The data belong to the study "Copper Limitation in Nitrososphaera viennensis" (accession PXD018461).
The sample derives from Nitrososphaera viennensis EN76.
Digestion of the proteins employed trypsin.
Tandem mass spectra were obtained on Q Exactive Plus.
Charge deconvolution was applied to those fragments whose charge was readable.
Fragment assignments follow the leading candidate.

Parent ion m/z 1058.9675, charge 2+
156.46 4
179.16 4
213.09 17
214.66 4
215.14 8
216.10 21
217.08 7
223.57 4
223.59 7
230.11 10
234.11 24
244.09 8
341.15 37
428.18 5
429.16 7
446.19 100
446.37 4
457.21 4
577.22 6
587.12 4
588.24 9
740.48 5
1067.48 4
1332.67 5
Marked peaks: y2 234.11 | y4 446.19 | y5 577.22 | b2 244.09 | y2-17 217.08 | y4-18 428.18 | y4-17 429.16 | b9-17 1067.48 | a2 216.10 | internal PD 213.09 | internal PDQ 341.15
Proposed peptides:
#1 ENYGFINFVNLDNMPDQS (tentative)